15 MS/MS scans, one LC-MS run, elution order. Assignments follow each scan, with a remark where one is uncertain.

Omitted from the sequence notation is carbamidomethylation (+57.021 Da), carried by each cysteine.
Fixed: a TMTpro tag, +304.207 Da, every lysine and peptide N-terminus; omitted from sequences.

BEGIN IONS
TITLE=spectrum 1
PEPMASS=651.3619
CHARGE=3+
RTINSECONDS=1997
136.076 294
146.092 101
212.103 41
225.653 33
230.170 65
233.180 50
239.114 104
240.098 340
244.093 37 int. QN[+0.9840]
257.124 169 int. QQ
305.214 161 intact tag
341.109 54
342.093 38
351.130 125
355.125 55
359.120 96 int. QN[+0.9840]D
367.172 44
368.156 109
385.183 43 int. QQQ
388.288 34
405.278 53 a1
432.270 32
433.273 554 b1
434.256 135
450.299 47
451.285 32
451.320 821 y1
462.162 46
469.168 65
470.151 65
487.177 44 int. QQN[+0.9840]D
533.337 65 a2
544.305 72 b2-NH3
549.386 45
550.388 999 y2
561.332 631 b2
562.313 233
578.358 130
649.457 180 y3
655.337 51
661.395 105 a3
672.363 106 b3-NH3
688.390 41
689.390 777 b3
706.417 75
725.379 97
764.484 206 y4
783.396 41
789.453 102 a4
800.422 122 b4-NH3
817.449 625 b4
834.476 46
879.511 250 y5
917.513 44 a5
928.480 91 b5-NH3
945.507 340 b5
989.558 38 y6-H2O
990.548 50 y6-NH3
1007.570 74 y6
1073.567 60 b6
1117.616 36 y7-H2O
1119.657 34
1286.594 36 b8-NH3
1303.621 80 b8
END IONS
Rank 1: QQQQQQN[+0.9840]DVVK, 0.99
Theoretical neutral mass: 1951.0620 Da
Protein: Ras-related protein Rab-35 (Rab35, Q5U316)
Species: Rattus norvegicus

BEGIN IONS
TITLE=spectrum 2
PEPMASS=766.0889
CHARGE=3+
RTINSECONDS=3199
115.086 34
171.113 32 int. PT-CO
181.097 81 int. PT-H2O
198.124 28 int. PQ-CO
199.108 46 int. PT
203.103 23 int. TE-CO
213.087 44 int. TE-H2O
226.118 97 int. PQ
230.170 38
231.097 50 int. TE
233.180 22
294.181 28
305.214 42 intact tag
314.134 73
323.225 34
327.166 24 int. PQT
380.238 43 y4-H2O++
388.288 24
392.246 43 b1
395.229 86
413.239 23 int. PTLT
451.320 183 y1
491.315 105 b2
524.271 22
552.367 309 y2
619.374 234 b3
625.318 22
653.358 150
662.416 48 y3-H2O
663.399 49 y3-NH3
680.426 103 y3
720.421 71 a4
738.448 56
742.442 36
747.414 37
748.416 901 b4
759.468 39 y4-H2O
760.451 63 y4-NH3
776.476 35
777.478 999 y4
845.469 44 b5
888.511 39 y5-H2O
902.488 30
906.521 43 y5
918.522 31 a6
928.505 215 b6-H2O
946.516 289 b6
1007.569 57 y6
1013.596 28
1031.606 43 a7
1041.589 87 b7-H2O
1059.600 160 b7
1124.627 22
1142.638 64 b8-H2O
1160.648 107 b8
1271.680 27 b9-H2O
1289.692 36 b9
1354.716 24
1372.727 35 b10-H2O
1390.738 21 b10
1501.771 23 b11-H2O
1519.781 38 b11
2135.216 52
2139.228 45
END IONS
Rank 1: SVQEPTLTETEPQTK, 0.99
Theoretical neutral mass: 2295.2455 Da
Protein: Microtubule-associated protein 2 (Map2, P15146)
Species: Rattus norvegicus

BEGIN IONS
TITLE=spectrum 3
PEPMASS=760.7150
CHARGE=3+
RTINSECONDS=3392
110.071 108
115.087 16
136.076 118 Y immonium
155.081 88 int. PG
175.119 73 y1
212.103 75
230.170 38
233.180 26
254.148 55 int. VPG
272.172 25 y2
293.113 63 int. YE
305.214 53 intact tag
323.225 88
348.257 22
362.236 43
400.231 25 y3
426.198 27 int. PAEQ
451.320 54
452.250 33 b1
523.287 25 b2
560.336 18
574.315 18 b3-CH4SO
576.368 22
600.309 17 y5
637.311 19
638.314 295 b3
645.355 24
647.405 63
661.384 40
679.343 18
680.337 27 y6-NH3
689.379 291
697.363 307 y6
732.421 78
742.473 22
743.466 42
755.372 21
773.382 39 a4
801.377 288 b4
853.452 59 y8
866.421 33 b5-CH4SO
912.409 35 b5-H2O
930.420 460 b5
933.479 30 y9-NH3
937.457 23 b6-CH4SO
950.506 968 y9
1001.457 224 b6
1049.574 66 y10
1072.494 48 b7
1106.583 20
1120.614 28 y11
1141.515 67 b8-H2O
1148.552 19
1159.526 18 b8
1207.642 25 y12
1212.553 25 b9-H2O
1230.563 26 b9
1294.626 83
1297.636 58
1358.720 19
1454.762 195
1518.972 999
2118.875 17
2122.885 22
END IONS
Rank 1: M[+15.9949]ADYEAASAVPGVPAEQPR picked at isotope +1, 0.99
Theoretical neutral mass: 2278.1224 Da
Protein: Mitochondrial import inner membrane translocase subunit Tim10 B (Timm10b, Q9R1B1)
Species: Rattus norvegicus

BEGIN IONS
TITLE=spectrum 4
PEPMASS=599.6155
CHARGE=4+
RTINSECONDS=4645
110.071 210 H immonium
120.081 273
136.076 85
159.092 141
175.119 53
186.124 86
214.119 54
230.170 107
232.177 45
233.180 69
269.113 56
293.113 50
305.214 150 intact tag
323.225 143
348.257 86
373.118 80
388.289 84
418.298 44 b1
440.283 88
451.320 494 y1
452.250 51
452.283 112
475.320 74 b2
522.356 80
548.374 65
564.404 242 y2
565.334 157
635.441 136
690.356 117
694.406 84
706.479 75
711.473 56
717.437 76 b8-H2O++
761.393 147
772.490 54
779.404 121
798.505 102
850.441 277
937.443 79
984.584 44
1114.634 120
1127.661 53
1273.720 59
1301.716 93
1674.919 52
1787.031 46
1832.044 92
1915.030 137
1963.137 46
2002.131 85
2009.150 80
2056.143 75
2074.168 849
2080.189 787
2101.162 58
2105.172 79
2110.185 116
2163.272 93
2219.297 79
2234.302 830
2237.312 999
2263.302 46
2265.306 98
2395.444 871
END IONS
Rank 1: LGMAKNEVHLEIK picked at isotope +1, 0.40; or FAALEKPTTLELK plus a sodium ion in place of a proton (+21.982 Da), site not determined, 0.05; or something unlisted, 0.55

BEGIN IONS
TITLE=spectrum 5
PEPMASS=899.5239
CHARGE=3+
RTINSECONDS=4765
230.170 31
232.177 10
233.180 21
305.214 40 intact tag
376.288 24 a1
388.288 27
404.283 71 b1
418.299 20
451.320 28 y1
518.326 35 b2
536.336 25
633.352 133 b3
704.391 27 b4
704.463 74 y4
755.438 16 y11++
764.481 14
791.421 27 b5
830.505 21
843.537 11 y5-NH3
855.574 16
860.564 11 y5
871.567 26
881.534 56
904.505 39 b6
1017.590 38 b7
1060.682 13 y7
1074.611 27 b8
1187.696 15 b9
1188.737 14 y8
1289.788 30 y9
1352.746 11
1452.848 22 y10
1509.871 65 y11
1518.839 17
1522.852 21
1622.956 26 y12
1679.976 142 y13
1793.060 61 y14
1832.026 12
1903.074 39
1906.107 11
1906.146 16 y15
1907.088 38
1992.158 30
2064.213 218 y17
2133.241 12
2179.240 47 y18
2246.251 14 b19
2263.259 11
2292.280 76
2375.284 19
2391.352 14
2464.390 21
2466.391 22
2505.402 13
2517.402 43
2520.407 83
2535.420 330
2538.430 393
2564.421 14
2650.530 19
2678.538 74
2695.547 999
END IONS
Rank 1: VNN[+0.9840]ASLIGLGYTQSLRPGVK, 0.98
Theoretical neutral mass: 2695.5518 Da
Protein: Non-selective voltage-gated ion channel VDAC3 (Vdac3, Q9R1Z0)
Species: Rattus norvegicus

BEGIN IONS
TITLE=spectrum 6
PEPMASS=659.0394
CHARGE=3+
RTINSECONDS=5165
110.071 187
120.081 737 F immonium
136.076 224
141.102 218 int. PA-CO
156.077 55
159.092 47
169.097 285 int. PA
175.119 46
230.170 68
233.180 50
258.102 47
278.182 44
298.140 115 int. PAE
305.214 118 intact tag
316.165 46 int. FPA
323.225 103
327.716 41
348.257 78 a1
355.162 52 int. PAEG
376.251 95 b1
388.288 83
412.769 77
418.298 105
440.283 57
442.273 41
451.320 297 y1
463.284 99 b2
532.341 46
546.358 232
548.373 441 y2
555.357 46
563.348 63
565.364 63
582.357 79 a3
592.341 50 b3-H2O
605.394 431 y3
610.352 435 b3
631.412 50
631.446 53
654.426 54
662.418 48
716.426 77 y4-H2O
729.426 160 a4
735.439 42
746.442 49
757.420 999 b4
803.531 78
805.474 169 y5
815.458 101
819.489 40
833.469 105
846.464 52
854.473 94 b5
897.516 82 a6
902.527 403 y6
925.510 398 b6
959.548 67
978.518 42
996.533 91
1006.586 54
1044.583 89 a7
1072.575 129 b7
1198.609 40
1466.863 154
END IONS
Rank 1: ASFFPAFPAEGPK picked at isotope +1, 0.99
Theoretical neutral mass: 1973.0908 Da
Protein: Nuclear receptor co-repressor 2 (Ncor2, A0A0G2JU91)
Species: Rattus norvegicus

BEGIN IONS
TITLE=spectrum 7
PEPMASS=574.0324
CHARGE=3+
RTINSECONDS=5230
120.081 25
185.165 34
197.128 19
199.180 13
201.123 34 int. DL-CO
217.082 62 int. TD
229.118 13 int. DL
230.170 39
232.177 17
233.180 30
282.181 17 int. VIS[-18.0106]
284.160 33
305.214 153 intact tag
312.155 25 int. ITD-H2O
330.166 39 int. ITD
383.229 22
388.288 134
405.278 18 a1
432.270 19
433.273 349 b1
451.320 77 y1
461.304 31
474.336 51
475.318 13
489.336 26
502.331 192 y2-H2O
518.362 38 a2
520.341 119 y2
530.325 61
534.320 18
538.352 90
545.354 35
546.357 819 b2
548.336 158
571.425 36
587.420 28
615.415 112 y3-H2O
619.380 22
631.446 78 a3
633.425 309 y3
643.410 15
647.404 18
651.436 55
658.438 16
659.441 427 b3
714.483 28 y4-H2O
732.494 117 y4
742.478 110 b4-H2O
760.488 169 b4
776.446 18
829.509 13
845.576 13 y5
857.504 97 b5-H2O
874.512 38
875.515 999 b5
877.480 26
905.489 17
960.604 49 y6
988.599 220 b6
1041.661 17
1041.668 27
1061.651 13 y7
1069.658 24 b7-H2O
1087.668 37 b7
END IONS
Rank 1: QLITDLVIS[-18.0106]K, 0.85; or something unlisted, 0.15
Theoretical neutral mass: 1719.0792 Da
Protein: Synapsin-2 (Syn2, Q63537)
Species: Rattus norvegicus

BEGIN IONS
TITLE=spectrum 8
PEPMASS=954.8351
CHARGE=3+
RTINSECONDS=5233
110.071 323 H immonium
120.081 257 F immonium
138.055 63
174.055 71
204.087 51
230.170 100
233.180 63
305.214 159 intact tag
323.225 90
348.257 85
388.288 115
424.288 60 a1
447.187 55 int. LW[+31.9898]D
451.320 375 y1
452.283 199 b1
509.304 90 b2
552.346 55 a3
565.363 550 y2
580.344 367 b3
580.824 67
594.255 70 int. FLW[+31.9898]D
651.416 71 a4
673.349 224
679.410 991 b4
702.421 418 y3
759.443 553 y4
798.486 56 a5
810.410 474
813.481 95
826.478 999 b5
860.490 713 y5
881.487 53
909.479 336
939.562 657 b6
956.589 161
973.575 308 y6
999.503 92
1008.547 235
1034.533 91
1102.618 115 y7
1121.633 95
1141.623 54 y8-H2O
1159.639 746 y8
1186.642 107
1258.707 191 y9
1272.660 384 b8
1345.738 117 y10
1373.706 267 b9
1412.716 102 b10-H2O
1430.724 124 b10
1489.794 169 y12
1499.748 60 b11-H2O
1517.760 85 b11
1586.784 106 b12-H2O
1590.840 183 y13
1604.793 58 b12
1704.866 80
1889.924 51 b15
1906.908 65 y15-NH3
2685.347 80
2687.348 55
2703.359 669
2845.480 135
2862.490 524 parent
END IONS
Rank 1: FGAVFLW[+31.9898]DTGSSVGEITGHNK, 0.90
Theoretical neutral mass: 2861.4845 Da
Protein: WD repeat-containing protein 1 (Wdr1, Q5RKI0)
Species: Rattus norvegicus

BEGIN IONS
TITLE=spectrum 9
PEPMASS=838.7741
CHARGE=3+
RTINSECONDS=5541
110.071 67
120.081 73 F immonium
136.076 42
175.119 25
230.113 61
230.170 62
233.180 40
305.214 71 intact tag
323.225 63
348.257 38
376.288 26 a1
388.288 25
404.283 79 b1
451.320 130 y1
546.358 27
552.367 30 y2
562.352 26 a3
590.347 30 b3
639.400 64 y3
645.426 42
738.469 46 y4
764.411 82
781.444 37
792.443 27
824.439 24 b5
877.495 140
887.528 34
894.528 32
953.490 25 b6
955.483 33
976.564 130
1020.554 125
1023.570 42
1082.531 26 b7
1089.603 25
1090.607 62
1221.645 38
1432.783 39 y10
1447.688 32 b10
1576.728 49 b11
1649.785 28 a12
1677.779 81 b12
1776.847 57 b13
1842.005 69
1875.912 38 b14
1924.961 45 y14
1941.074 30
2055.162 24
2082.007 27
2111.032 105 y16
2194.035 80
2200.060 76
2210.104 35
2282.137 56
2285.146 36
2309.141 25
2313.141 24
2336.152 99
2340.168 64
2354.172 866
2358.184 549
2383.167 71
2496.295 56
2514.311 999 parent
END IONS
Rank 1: VGESFEETLEETVVSTK with a sodium ion in place of a proton (+21.982 Da) (unlocalised), 0.90
Protein: Alpha-internexin (Ina, P23565)
Species: Rattus norvegicus

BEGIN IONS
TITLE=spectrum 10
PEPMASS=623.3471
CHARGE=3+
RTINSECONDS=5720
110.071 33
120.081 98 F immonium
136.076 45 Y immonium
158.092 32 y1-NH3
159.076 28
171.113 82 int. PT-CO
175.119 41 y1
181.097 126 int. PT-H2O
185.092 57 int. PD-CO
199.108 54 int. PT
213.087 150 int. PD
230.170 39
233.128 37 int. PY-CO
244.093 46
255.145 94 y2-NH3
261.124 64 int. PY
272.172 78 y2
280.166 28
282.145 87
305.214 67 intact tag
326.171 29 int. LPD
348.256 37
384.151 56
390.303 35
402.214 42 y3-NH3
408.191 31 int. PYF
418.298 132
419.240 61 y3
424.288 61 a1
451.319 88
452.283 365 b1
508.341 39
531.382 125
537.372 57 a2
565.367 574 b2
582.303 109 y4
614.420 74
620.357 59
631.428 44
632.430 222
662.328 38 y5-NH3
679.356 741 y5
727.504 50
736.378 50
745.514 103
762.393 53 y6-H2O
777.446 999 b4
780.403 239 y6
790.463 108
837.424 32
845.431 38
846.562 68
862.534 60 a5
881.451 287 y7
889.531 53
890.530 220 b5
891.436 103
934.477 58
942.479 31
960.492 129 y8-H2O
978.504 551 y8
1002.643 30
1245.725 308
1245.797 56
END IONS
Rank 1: FLPDLPTTPYFPR, 0.99
Theoretical neutral mass: 1867.0205 Da
Protein: Aspartate beta-hydroxylase domain-containing protein 2 (Asphd2, Q5HZW3)
Species: Rattus norvegicus

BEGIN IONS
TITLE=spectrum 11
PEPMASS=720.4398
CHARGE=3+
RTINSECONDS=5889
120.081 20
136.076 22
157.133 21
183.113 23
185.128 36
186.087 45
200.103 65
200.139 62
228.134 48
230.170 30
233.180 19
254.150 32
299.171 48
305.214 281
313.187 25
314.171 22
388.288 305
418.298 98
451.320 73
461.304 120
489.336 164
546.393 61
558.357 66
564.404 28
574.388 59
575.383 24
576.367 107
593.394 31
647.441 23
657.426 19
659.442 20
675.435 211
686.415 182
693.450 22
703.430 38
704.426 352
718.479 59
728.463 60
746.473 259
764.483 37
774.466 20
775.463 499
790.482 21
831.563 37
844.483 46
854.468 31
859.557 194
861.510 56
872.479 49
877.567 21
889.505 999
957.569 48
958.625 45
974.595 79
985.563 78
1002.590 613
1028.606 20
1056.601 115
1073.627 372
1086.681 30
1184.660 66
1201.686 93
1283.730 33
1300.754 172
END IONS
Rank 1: no peptide assigned

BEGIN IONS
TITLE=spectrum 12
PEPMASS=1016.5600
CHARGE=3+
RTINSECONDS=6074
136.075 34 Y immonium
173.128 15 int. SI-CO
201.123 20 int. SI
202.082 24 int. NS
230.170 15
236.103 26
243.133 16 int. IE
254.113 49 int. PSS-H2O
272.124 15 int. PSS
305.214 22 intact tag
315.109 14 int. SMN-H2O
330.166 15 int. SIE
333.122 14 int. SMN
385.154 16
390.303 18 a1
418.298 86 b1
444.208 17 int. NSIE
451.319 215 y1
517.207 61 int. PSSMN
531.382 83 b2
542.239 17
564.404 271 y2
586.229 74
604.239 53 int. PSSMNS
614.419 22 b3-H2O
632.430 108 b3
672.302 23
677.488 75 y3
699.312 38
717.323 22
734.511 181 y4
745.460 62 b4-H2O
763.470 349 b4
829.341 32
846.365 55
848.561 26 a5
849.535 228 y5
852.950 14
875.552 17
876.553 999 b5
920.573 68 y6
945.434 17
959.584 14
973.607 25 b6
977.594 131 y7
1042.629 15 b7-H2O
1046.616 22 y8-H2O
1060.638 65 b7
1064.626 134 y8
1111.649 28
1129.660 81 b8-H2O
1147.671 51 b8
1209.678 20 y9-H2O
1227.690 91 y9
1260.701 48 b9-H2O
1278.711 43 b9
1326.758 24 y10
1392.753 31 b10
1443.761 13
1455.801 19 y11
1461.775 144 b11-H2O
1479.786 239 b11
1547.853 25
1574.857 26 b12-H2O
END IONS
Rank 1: IITMLPSSMNSIEVYSGAN[+0.9840]GILK, 0.99
Theoretical neutral mass: 3046.6580 Da
Protein: 3-hydroxyisobutyrate dehydrogenase, mitochondrial (Hibadh, P29266)
Species: Rattus norvegicus

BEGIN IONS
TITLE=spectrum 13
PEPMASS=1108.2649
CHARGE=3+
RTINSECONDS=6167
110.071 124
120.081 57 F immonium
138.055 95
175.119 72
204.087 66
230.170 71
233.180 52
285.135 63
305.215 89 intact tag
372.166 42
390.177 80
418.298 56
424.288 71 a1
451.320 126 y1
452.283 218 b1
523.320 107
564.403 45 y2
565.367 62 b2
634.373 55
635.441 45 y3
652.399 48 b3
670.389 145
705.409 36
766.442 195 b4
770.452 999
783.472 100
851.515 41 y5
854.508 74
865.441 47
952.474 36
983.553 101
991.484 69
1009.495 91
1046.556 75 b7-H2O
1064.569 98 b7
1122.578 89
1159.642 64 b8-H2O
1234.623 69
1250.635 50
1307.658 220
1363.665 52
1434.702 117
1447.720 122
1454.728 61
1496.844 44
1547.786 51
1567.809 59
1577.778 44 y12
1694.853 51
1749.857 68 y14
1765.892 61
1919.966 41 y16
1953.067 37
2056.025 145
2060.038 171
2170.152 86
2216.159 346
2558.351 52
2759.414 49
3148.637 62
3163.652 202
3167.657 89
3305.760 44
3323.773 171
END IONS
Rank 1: FISNPNSIILAVTAANTDMATSEALK, carrying a sodium ion in place of a proton (+21.982 Da) at an undetermined site, 0.40; or something unlisted, 0.60

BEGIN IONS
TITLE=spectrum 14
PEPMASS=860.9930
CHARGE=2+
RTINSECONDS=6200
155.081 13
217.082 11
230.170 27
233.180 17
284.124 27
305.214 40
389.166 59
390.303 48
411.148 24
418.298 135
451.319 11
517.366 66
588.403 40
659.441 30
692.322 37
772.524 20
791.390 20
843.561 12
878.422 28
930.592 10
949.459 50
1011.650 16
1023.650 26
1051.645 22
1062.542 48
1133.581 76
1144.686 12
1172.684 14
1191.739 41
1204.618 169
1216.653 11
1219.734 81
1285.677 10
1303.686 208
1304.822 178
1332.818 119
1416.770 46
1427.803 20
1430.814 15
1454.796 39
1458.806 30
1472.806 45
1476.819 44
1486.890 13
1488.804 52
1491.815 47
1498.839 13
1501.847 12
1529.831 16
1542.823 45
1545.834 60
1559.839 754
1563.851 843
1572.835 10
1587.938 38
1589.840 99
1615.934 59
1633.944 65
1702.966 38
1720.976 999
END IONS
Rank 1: no confident match

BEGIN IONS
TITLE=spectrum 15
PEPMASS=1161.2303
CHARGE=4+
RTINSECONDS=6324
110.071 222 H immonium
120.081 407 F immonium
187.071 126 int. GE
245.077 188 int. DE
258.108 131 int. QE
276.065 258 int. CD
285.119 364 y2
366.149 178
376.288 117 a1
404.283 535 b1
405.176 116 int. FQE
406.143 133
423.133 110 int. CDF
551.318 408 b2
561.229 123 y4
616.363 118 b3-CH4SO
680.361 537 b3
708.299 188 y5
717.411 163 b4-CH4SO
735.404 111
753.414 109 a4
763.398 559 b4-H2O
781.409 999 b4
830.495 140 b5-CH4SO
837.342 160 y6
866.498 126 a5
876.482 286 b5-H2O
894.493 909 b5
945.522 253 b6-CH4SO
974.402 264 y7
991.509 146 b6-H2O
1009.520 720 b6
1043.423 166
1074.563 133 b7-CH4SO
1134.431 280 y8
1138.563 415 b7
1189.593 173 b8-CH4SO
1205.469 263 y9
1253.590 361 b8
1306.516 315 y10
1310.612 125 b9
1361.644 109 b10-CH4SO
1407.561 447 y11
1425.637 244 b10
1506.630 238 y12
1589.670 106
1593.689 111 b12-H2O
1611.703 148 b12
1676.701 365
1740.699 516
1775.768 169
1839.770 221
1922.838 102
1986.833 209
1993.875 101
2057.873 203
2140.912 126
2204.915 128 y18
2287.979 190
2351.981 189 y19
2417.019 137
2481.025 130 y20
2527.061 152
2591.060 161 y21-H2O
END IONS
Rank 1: VM[+15.9949]ETLDEDGDGECDFQEFMAFVSM[+31.9898]VTTACHEFFEHE, 0.50; or VM[+15.9949]ETLDEDGDGECDFQEFM[+31.9898]AFVSMVTTACHEFFEHE, 0.35; or something unlisted, 0.15
Protein: Protein S100-B (S100b, P04631)
Species: Rattus norvegicus

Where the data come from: Organism(s): Rattus norvegicus. Conditions of this sample: material: hippocampus; time: aged (70 weeks old at start); tmt mix: ethanol gavage and water gavage rats; fraction: 16. Digested with trypsin. The mass spectrometer used for acquisition was Q Exactive HF.